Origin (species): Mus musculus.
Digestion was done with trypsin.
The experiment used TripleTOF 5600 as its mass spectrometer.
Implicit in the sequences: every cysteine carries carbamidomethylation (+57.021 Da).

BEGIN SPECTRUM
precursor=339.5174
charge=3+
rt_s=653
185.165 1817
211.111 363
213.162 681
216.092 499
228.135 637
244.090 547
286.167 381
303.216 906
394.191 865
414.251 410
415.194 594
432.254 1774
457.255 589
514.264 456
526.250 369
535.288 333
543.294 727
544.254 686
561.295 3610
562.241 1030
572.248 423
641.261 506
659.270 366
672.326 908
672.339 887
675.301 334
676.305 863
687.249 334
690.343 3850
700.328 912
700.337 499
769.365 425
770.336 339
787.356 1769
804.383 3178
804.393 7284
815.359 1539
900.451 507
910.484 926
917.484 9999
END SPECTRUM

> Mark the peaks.
a2: 185.17
b2: 213.16
internal LN: 228.14
y2: 303.22
y3-H2O: 414.25
internal EER: 415.19
y3: 432.25
y4-H2O: 543.29
y4: 561.30
y5-H2O: 672.33
y5: 690.34
y6-NH3: 787.36
y6: 804.38
y7-NH3: 900.45
y7: 917.48

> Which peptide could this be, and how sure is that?
VLNEEERK [99%]